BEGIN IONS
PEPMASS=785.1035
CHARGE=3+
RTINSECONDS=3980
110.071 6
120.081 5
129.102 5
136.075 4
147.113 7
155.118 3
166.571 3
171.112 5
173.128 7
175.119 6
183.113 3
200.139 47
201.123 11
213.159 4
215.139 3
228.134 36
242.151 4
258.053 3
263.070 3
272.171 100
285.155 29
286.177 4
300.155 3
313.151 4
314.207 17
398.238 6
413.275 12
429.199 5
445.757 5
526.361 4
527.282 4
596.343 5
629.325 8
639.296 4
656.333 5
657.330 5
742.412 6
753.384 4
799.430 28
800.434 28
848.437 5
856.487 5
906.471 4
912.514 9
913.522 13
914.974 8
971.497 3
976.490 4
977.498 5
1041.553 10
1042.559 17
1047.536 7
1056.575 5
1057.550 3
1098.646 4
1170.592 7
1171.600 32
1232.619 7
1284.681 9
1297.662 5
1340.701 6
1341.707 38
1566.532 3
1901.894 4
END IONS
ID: RRPFTKNLGLEELGIELDPR
Estimated confidence: 90%
Modifications: none
Mass error: -1.1 ppm
Share of listed intensity explained: 38%
Cleavages seen: 9 of 19
From protein: Dihydrolipoyl dehydrogenase, mitochondrial (DLD, P09622)
Position in protein: 315-334
Observed mass: 2352.289 Da
Order taken from the database: R1-L8, G9-L10, E16-D18
Annotated peaks:
175.12  y1
272.17  y2
629.33  y5
742.41  y6
799.43  y7
912.51  y8
1041.55  y9
1170.59  y10
1340.70  y12
285.16  NLG internal
300.16  GLE internal
398.24  NLGL internal
429.20  GLEE internal
120.08  imm(F)
800.43  y7 iso1

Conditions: Source species: Homo sapiens. Experimental condition: clinical group: histologically normal; time: fetal; material: liver; extract: SDS-PAGE gel protein fractionation; method: gel fractionation, LTQ Orbitrap Velos; fraction: 09. The peptide ions were fragmented by HCD.